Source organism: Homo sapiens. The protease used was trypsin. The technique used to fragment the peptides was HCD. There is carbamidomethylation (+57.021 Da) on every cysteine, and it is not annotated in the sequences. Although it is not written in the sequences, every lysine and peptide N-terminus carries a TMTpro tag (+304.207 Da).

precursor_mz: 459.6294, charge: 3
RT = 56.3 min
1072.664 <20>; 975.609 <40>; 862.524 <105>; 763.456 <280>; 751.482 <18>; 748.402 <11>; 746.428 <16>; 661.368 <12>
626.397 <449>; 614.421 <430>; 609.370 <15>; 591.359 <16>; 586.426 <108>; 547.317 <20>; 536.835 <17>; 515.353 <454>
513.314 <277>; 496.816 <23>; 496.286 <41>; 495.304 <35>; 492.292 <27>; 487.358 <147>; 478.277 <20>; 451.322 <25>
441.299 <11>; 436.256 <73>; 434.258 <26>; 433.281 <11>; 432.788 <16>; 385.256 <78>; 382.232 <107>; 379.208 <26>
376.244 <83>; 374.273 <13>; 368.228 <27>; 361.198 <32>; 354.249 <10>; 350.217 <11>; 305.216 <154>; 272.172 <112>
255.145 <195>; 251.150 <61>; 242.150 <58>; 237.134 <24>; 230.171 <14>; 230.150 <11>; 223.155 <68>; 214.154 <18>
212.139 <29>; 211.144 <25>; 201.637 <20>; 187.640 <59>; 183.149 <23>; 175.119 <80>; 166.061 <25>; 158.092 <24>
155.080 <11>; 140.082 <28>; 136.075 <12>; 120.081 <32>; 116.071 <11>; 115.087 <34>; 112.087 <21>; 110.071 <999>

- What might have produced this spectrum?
  PLVHLQLPR
Posterior probability: 99%

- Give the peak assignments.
  imm H = 110.071 | imm R-NH3 = 112.087 | y1-NH3 = 158.092 | y1 = 175.119 | internal LP-CO = 183.149 | internal LP = 211.144 | internal LQ-CO = 214.154 | internal HL-CO = 223.155 | internal VH = 237.134 | internal LQ = 242.150 | internal HL = 251.150 | y2-NH3 = 255.145 | y2 = 272.172 | tag ion = 305.216 | internal LVH = 350.217 | y3-NH3 = 368.228 | a1 = 374.273 | b4++ = 376.244 | internal HLQ = 379.208 | y6++ = 382.232 | y3 = 385.256 | b5++ = 432.788 | internal VHLQ = 478.277 | a2 = 487.358 | internal HLQL = 492.292 | y4-H2O = 495.304 | y4-NH3 = 496.286 | b6++ = 496.816 | y4 = 513.314 | b2 = 515.353 | a3 = 586.426 | y5-NH3 = 609.370 | b3 = 614.421 | y5 = 626.397 | y6-NH3 = 746.428 | b4 = 751.482 | y6 = 763.456 | y7 = 862.524 | y8 = 975.609